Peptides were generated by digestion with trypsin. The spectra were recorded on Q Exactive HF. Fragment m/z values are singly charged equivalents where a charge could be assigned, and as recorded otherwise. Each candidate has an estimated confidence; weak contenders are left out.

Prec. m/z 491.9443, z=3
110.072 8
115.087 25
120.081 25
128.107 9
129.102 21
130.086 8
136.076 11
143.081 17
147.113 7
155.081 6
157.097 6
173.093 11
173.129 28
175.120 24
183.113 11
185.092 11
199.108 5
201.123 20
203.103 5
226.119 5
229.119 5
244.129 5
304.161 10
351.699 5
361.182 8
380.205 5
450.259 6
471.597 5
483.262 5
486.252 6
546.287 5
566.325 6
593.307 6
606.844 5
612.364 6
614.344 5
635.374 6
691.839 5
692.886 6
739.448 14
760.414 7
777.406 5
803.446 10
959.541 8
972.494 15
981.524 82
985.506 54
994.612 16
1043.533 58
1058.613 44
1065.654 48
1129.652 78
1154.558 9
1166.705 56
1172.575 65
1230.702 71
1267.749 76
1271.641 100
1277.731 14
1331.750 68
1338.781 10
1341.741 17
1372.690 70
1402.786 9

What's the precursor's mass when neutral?
1472.811 Da. Working: subtract the proton mass 1.00728 from the m/z, then multiply by 3.

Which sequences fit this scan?
  AATTAVRPITGM[Oxidation]LR 0.99

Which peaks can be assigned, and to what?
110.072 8 ?
115.087 25 a2
120.081 25 ?
128.107 9 ?
129.102 21 ?
130.086 8 ?
136.076 11 ?
143.081 17 b2
147.113 7 ?
155.081 6 ?
157.097 6 ?
173.093 11 ?
173.129 28 ?
175.120 24 y1
183.113 11 ?
185.092 11 ?
199.108 5 ?
201.123 20 ?
203.103 5 ?
226.119 5 b3-H2O
229.119 5 ?
244.129 5 b3
304.161 10 ?
351.699 5 ?
361.182 8 ?
380.205 5 ?
450.259 6 ?
471.597 5 ?
483.262 5 ?
486.252 6 ?
546.287 5 ?
566.325 6 ?
593.307 6 y5
606.844 5 y11-H2O^2+
612.364 6 ?
614.344 5 ?
635.374 6 ?
691.839 5 ?
692.886 6 y13-H2O^2+
739.448 14 y7-CH4SO
760.414 7 ?
777.406 5 ?
803.446 10 y7
959.541 8 y8
972.494 15 ?
981.524 82 ?
985.506 54 ?
994.612 16 y9-CH4SO
1043.533 58 ?
1058.613 44 y9
1065.654 48 y10-CH4SO
1129.652 78 y10
1154.558 9 ?
1166.705 56 y11-CH4SO
1172.575 65 ?
1230.702 71 y11
1267.749 76 y12-CH4SO
1271.641 100 ?
1277.731 14 ?
1331.750 68 y12
1338.781 10 y13-CH4SO
1341.741 17 ?
1372.690 70 ?
1402.786 9 y13